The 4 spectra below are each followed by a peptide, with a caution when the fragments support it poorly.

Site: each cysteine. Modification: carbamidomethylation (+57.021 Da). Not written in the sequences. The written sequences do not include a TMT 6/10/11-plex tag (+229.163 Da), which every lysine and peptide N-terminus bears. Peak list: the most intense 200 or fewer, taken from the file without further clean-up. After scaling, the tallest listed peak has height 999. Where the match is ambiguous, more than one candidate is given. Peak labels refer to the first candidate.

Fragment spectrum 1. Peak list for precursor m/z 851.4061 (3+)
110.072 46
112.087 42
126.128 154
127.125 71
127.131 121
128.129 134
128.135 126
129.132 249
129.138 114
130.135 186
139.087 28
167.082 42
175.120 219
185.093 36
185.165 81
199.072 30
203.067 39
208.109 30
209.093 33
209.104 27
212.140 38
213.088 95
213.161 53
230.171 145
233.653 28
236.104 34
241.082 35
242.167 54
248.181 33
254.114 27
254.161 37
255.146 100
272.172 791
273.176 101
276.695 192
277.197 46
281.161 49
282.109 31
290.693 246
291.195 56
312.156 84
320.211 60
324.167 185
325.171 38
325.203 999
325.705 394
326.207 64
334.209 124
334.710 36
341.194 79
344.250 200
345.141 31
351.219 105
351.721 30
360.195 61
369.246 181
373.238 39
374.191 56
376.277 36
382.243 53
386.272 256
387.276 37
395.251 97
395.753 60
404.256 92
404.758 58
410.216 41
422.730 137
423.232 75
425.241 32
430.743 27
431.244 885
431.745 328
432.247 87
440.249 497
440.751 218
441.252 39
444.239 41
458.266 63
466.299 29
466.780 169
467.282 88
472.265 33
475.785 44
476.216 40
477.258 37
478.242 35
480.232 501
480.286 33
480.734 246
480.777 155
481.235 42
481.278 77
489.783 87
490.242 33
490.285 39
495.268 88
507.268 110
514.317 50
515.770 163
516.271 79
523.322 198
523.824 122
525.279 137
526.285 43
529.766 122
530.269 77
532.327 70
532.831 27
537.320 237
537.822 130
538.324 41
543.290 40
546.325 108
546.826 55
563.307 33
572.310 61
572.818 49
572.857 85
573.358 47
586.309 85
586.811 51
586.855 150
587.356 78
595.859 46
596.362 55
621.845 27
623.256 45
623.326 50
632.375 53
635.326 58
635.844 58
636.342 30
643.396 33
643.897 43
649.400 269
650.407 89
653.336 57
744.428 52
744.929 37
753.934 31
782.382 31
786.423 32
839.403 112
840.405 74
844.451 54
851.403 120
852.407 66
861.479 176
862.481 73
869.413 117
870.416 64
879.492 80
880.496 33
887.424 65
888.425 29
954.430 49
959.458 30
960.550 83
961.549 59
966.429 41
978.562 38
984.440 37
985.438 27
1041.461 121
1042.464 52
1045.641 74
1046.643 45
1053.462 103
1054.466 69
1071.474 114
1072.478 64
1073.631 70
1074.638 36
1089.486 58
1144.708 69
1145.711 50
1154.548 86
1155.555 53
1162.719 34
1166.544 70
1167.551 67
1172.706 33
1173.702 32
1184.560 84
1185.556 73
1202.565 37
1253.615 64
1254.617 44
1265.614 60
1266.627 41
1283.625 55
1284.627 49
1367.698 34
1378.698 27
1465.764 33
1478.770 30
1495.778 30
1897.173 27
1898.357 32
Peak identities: y1 +R = 175.120 | y2 +P = 272.172 | y5 +PSS(ph) = 623.256 | b1 +R = 386.272 | b2^2+ +P = 242.167 | b3^2+ +P = 290.693 | b4^2+ +S(ph) = 374.191 | b6 +PD = 959.458 | b6^2+ = 480.232 | b7^2+ +V = 529.766 | b8^2+ +I = 586.309 | b9^2+ +V = 635.844 | y2-H2O = 254.161 | y2-NH3 = 255.146 | y3-H3PO4 = 341.194 | y5-H3PO4 = 525.279 | y6-H3PO4 = 653.336 | y7-H3PO4 = 782.382 | y8-H3PO4 = 869.413 | y9-H3PO4 = 984.440 | y10-H3PO4 = 1071.474 | y11-H3PO4 = 1184.560 | y12-H3PO4 = 1283.625 | y14-H3PO4 = 1495.778 | b2-NH3 = 466.299 | b2-NH3^2+ = 233.653 | b4-H3PO4 = 649.400 | b4-H3PO4^2+ = 325.203 | b6-H3PO4 = 861.479 | b6-H3PO4^2+ = 431.244 | b7-H3PO4 = 960.550 | b7-H3PO4^2+ = 480.777 | b8-H3PO4 = 1073.631 | b8-H3PO4^2+ = 537.320 | b9-H3PO4 = 1172.706 | b9-H3PO4^2+ = 586.855 | b10-H3PO4^2+ = 643.396 | b12-H3PO4^2+ = 744.428 | precursor^3+ = 851.403 | int(PS-H2O) = 167.082 | int(PS) = 185.093 | int(VI-CO) = 185.165 | int(SD) = 203.067 | int(PD) = 213.088 | int(VI) = 213.161 | int(PDV) = 312.156 | int(SEQ) = 345.141 | int(PDVI) = 425.241 | R-NH3 immonium = 112.087 | cleaved tag = 230.171 | reporter = 126.128 | reporter = 127.125 | reporter = 127.131 | reporter = 128.129 | reporter = 128.135 | reporter = 129.132 | reporter = 129.138 | reporter = 130.135 | y2 isotope = 273.176 | b3^2+ isotope = 291.195 | b4-H3PO4^2+ isotope = 325.705 | b4-H3PO4^2+ 2nd isotope = 326.207 | b1 isotope = 387.276 | b6-H3PO4^2+ isotope = 431.745 | b6-H3PO4^2+ 2nd isotope = 432.247 | b6^2+ isotope = 480.734 | b6^2+ 2nd isotope = 481.235 | b7-H3PO4^2+ isotope = 481.278 | y5-H3PO4 isotope = 526.285 | b7^2+ isotope = 530.269 | b8-H3PO4^2+ isotope = 537.822 | b8-H3PO4^2+ 2nd isotope = 538.324 | b8^2+ isotope = 586.811 | b9-H3PO4^2+ isotope = 587.356 | b9^2+ isotope = 636.342 | b10-H3PO4^2+ isotope = 643.897 | b4-H3PO4 isotope = 650.407 | b12-H3PO4^2+ isotope = 744.929 | b6-H3PO4 isotope = 862.481 | y8-H3PO4 isotope = 870.416 | b7-H3PO4 isotope = 961.549 | y9-H3PO4 isotope = 985.438 | y10-H3PO4 isotope = 1072.478 | b8-H3PO4 isotope = 1074.638 | b9-H3PO4 isotope = 1173.702 | y11-H3PO4 isotope = 1185.556 | y12-H3PO4 isotope = 1284.627
Proposed peptide: RPPS(ph)PDVIVLSDSEQPSS(ph)PR
Reliability: confident, 98%
Runners-up: none in contention
Molecular formula: C100[13C]4H173N28[15N]O41P2
Backbone bonds with an ion: 11 of 19
Residues the ladder does not order: P5-D6, L10-Q15, P16-S18

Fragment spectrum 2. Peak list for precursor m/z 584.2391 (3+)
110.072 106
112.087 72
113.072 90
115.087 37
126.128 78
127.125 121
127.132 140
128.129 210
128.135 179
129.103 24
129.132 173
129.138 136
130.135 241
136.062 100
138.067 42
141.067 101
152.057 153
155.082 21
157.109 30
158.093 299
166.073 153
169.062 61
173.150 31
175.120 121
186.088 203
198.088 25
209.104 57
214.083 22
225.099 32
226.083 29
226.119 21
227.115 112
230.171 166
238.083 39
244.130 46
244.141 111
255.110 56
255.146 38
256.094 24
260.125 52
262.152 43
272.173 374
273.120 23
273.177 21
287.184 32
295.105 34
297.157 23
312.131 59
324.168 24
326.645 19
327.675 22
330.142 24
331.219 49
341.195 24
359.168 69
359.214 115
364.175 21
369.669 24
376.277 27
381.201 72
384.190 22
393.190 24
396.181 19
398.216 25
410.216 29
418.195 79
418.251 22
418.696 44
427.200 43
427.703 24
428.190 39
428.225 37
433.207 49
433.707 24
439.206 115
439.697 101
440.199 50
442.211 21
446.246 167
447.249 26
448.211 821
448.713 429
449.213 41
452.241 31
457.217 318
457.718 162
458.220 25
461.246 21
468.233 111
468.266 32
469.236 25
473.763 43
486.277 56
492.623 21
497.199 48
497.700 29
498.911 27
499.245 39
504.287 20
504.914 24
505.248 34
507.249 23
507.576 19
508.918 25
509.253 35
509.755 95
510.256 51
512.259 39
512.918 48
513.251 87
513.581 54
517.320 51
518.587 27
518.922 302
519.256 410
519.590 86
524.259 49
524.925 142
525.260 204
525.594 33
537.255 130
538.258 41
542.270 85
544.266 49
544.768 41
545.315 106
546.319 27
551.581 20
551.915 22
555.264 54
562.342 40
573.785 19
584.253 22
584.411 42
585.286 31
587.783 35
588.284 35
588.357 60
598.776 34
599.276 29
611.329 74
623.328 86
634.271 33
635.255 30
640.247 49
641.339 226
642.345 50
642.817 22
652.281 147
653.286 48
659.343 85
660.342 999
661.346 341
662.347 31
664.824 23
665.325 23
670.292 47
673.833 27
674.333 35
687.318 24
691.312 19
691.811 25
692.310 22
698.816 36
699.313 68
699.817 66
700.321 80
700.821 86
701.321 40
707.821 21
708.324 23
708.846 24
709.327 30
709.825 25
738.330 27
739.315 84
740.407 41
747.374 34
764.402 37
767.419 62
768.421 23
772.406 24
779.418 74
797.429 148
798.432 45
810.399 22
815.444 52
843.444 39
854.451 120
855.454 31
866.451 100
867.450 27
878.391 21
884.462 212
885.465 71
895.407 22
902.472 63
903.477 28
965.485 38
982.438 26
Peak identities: y1 +R = 175.120 | b1 +E = 359.214 | b2 +S = 446.246 | b3 +V = 545.315 | b4 +D = 660.342 | y1-H2O = 157.109 | y1-NH3 = 158.093 | y2-H3PO4 = 244.141 | y3-H3PO4 = 381.201 | y4-H3PO4 = 468.233 | y5-H3PO4 = 555.264 | y6-H3PO4 = 670.292 | y8-H3PO4^2+ = 497.199 | b8-H3PO4^2+ = 544.266 | b9-H3PO4^2+ = 587.783 | a1 = 331.219 | a2 = 418.251 | a3 = 517.320 | precursor-H3PO4^3+ = 551.581 | int(SSH) = 312.131 | int(RDS) = 359.168 | H immonium = 110.072 | R-NH3 immonium = 112.087 | cleaved tag = 230.171 | reporter = 126.128 | reporter = 127.125 | reporter = 127.132 | reporter = 128.129 | reporter = 128.135 | reporter = 129.132 | reporter = 129.138 | reporter = 130.135 | b2 isotope = 447.249 | y4-H3PO4 isotope = 469.236 | y8-H3PO4^2+ isotope = 497.700 | b8-H3PO4^2+ isotope = 544.768 | b3 isotope = 546.319 | precursor-H3PO4^3+ isotope = 551.915 | b9-H3PO4^2+ isotope = 588.284 | b4 isotope = 661.346 | b4 2nd isotope = 662.347
Proposed peptide: ESVDS(ph)RDSSHS(ph)R
Reliability: possible, 50%
Runners-up: ESVDSRDS(ph)SHS(ph)R, unlikely, 35%; ESVDS(ph)RDSS(ph)HSR, unlikely, 5%

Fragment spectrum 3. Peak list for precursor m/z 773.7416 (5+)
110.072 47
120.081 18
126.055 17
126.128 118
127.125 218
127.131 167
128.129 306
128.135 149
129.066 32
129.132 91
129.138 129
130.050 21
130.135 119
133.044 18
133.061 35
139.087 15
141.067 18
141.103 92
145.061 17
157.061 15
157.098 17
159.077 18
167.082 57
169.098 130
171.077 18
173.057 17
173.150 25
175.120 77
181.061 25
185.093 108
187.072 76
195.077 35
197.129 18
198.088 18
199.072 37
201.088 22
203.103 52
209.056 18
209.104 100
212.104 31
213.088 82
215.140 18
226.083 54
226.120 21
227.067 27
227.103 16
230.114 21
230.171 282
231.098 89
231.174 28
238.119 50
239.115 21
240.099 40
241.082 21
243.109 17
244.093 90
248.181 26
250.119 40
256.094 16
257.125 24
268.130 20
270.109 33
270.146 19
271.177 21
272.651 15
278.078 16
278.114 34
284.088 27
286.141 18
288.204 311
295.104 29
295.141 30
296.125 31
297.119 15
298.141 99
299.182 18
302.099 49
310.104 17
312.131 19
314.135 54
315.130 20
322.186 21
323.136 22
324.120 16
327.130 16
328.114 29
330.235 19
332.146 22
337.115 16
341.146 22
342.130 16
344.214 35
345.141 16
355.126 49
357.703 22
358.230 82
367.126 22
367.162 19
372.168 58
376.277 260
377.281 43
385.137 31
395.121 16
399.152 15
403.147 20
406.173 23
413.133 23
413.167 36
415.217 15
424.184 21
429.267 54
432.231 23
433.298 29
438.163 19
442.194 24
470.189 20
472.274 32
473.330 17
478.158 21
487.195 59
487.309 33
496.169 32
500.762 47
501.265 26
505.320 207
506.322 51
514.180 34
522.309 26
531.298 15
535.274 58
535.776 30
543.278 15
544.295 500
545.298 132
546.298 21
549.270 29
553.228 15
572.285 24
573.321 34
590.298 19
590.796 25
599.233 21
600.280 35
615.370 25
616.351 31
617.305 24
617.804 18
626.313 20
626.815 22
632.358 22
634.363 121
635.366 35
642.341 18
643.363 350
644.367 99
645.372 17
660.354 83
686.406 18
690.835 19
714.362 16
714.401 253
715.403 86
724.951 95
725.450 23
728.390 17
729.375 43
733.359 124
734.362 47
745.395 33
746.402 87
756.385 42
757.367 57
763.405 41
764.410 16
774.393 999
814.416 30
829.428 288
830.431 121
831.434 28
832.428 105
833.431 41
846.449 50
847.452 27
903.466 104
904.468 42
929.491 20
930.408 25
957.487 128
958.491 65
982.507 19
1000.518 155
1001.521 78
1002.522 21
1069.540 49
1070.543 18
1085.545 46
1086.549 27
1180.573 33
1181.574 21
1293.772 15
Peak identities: none made
Proposed peptide: no confident match

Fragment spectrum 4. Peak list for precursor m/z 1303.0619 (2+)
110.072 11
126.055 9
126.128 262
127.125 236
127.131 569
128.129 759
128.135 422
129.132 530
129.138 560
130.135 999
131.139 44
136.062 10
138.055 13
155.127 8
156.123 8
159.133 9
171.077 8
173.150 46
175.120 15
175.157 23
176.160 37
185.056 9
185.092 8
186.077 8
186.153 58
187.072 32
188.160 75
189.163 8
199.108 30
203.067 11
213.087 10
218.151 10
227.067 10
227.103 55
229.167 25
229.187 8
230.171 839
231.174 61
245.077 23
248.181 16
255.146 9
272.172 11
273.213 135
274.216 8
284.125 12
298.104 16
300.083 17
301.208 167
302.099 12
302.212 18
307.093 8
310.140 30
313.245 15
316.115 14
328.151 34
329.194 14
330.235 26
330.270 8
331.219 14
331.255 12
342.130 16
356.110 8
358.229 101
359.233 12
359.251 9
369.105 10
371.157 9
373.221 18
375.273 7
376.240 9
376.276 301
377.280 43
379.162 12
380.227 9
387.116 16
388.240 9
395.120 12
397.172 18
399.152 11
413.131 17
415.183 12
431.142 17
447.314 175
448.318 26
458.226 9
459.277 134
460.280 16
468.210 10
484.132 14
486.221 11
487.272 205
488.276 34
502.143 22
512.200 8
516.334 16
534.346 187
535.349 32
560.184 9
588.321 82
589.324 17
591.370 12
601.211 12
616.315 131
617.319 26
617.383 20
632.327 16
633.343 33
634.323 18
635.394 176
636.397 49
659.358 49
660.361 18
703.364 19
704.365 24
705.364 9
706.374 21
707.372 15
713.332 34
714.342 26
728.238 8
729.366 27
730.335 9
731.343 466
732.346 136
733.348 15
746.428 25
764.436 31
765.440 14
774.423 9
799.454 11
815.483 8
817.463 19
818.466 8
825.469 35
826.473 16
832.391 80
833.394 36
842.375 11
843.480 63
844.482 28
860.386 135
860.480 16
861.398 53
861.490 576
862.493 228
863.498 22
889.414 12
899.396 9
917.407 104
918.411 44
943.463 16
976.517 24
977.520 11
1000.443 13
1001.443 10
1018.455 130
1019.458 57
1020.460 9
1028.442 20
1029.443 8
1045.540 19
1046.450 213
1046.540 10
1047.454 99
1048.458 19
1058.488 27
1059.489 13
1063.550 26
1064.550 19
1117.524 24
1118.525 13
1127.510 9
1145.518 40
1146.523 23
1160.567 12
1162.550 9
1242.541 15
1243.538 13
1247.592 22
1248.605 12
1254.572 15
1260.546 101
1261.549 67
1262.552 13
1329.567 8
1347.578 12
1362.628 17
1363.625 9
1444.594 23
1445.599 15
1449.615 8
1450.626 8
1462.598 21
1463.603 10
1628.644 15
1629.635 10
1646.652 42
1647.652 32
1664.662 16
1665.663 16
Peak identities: y1 +K = 376.276 | y2 +A = 447.314 | y3 +S = 534.346 | y4 +T = 635.394 | y5 +E = 764.436 | y6 +P = 861.490 | y7 +D = 976.517 | b1 +A = 301.208 | b2 +G = 358.229 | b3 +E = 487.272 | b4 +E = 616.315 | b5 +D = 731.343 | b6 +E = 860.386 | b7 +G = 917.407 | b8 +E = 1046.450 | b9 +V = 1145.518 | b10 +D = 1260.546 | b11 +S = 1347.578 | b12 +D = 1462.598 | y1-NH3 = 359.251 | y3-H2O = 516.334 | y4-H2O = 617.383 | y5-H2O = 746.428 | y6-H2O = 843.480 | y8-H3PO4 = 1045.540 | y9-H3PO4 = 1160.567 | y10-H3PO4 = 1247.592 | y11-H3PO4 = 1362.628 | b5-H2O = 713.332 | b6-H2O = 842.375 | b7-H2O = 899.396 | b8-H2O = 1028.442 | b9-H2O = 1127.510 | b10-H2O = 1242.541 | b11-H2O = 1329.567 | b12-H2O = 1444.594 | b14-H3PO4 = 1646.652 | a1 = 273.213 | a2 = 330.235 | a3 = 459.277 | a4 = 588.321 | a6 = 832.391 | a7 = 889.414 | a8 = 1018.455 | a9 = 1117.524 | int(DS-H2O) = 185.056 | int(DP-CO) = 185.092 | int(GE) = 187.072 | int(PE-CO) = 199.108 | int(DS) = 203.067 | int(DP) = 213.087 | int(ED-H2O) = 227.067 | int(PE) = 227.103 | int(ED) = 245.077 | int(GEE-H2O) = 298.104 | int(DEG) = 302.099 | int(PET-H2O) = 310.140 | int(GEE) = 316.115 | int(PET) = 328.151 | int(DPE) = 342.130 | int(EGEV) = 415.183 | int(GEED) = 431.142 | int(PETSA) = 486.221 | cleaved tag = 230.171 | reporter = 126.128 | reporter = 127.125 | reporter = 127.131 | reporter = 128.129 | reporter = 128.135 | reporter = 129.132 | reporter = 129.138 | reporter = 130.135 | reporter = 131.139 | cleaved tag isotope = 231.174 | a1 isotope = 274.216 | b1 isotope = 302.212 | b2 isotope = 359.233 | y1 isotope = 377.280 | y2 isotope = 448.318 | a3 isotope = 460.280 | b3 isotope = 488.276 | y3 isotope = 535.349 | a4 isotope = 589.324 | b4 isotope = 617.319 | y4 isotope = 636.397 | b5-H2O isotope = 714.342 | b5 isotope = 732.346 | b5 2nd isotope = 733.348 | y5 isotope = 765.440 | a6 isotope = 833.394 | y6-H2O isotope = 844.482 | b6 isotope = 861.398 | y6 isotope = 862.493 | y6 2nd isotope = 863.498 | b7 isotope = 918.411 | y7 isotope = 977.520 | a8 isotope = 1019.458 | a8 2nd isotope = 1020.460 | b8-H2O isotope = 1029.443 | y8-H3PO4 isotope = 1046.540 | b8 isotope = 1047.454 | b8 2nd isotope = 1048.458 | a9 isotope = 1118.525 | b9 isotope = 1146.523 | b10-H2O isotope = 1243.538 | y10-H3PO4 isotope = 1248.605 | b10 isotope = 1261.549 | b10 2nd isotope = 1262.552 | y11-H3PO4 isotope = 1363.625 | b12-H2O isotope = 1445.599 | b12 isotope = 1463.603 | b14-H3PO4 isotope = 1647.652
Proposed peptide: AGEEDEGEVDSDS(ph)DPETSAK
Reliability: likely, 80%
Runners-up: AGEEDEGEVDS(ph)DSDPETSAK, unlikely, 20%

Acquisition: Source species: Mus musculus. The study examines signaling changes underlying beta-cell dysfunction in obese diabetic db/db mice and their recovery toward a normal phenotype when moved from a hyperglycemic to a euglycemic environment. Pancreatic islets from db/db and wild-type mice were profiled by TMT-based quantitative phosphoproteomics and sialylated N-glycopeptide proteomics.